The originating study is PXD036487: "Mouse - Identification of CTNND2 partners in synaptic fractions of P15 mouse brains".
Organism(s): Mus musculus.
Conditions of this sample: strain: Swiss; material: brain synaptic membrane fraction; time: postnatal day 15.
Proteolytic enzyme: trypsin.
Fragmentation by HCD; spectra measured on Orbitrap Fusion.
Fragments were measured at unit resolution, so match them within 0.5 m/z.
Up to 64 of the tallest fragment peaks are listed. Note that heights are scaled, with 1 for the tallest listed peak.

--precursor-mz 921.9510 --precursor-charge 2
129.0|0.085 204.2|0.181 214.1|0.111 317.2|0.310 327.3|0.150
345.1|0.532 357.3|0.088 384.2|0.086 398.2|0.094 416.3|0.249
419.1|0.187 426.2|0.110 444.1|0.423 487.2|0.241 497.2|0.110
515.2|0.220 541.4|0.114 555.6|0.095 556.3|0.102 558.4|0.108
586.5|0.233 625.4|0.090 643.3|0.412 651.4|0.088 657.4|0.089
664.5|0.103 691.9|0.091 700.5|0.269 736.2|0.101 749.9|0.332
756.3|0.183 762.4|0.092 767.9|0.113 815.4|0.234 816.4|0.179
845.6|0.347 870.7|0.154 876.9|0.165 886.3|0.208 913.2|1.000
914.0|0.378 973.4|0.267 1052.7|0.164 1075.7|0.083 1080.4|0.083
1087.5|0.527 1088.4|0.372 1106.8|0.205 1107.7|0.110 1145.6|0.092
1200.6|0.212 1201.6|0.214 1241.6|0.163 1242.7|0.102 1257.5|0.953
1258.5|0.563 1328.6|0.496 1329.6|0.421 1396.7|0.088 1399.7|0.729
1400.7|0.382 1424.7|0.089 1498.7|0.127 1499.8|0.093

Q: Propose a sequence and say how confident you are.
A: SSGLVAAGLNSAGDSHSQGK
Estimated confidence: 99%
Other candidates: none close

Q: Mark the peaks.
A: 419.1: y4, 556.3: y5, 815.4: y8, 886.3: y9, 973.4: y10, 1087.5: y11, 1257.5: y13, 1328.6: y14, 1399.7: y15, 700.5: y15²⁺, 1498.7: y16, 749.9: y16²⁺, 345.1: b4, 444.1: b5, 515.2: b6, 756.3: b9, 1424.7: b16, 129.0: y1-H2O, 214.1: b3-H2O, 327.3: b4-H2O, 426.2: b5-H2O, 497.2: b6-H2O, 317.2: a4, 416.3: a5, 558.4: a7, 1396.7: a16, 204.2: y2 or a3, 487.2: a6 or y10²⁺, 643.3: y6 or b8, 1200.6: y12 or b14, 913.2: p-H2O²⁺, 1088.4: y11 13C, 1258.5: y13 13C, 1329.6: y14 13C, 1400.7: y15 13C, 1499.8: y16 13C